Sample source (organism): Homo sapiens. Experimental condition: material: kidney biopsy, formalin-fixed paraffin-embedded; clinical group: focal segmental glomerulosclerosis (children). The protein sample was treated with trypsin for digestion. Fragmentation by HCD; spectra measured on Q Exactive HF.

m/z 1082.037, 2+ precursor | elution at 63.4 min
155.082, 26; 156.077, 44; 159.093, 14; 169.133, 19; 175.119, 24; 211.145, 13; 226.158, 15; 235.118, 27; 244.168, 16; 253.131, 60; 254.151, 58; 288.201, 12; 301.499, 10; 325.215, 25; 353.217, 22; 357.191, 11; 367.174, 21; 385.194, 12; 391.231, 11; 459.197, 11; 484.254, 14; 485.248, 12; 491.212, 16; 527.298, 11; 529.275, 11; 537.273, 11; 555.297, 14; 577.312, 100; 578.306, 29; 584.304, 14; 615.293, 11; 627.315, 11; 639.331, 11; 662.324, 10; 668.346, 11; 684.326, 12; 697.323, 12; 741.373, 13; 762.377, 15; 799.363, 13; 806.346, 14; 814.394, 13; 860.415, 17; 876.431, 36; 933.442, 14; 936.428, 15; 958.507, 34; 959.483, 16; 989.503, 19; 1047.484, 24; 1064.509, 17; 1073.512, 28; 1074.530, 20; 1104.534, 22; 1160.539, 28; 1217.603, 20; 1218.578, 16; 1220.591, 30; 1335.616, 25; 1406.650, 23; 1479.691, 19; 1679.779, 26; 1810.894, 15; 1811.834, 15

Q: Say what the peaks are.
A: 156.077 [y1], 253.131 [y2], 367.174 [y3], 577.312 [y5], 762.377 [y7], 876.431 [y8], 989.503 [y9], 1104.534 [y10], 1679.779 [y15], 155.082 [b2], 254.151 [b3], 353.217 [b4], 484.254 [b5], 555.297 [b6], 684.326 [b7], 799.363 [b8], 235.118 [y2-H2O], 226.158 [a3], 527.298 [a6], 1073.512 [prec-NH3++], 211.145 [internal PI], 491.212 [internal DFLD], 627.315 [internal PVVMAE]

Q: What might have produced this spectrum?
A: GPVVMAEDFLDINGQPINPH
Certainty: secure

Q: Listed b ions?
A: b2, b3, b4, b5, b6, b7 and b8.

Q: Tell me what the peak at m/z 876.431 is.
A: m/z 876.431 = y8; the last 8 residues (NGQPINPH), charge 1+.